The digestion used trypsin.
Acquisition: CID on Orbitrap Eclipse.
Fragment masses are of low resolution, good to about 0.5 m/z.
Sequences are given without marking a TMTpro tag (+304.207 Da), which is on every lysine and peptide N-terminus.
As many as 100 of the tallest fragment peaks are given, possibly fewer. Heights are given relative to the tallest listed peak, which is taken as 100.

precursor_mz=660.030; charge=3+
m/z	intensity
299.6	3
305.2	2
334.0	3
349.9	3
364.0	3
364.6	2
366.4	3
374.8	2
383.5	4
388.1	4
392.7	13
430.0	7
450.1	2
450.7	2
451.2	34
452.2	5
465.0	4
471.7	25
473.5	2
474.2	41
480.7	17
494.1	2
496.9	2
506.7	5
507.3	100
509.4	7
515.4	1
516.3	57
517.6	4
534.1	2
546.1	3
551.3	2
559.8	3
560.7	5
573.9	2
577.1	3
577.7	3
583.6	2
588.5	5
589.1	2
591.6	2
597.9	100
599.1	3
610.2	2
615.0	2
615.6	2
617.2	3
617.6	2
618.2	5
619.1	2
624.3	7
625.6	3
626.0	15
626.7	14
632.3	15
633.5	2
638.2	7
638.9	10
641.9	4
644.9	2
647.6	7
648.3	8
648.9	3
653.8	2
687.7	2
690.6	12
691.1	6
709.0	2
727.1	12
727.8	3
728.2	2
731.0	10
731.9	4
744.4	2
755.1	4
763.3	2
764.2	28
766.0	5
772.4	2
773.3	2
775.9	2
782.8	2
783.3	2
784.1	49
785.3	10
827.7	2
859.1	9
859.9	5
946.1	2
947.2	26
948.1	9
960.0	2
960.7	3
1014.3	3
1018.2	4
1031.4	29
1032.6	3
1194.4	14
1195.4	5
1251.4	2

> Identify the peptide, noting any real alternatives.
EALIQTAYGEM[+15.9949]K [99%]

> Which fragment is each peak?
451.2,y1
727.1,y3
784.1,y4
392.7,y4(2+)
947.2,y5
474.2,y5(2+)
1018.2,y6
618.2,b3
731.0,b4
859.1,b5
480.7,b6(2+)
1031.4,b7
516.3,b7(2+)
1194.4,b8
1251.4,b9
626.0,b9(2+)
690.6,b10(2+)
471.7,b6-H2O(2+)
507.3,b7-H2O(2+)
597.9,y2 or b8(2+)
452.2,y1+i
619.1,b3+i
731.9,b4+i
785.3,y4+i
859.9,b5+i
948.1,y5+i
1032.6,b7+i
1195.4,b8+i

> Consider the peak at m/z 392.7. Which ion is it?
The m/z 392.7 peak is y4(2+), meaning the last 4 residues (GEMK), charge 2+.

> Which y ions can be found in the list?
y1, y3, y4, y5 and y6.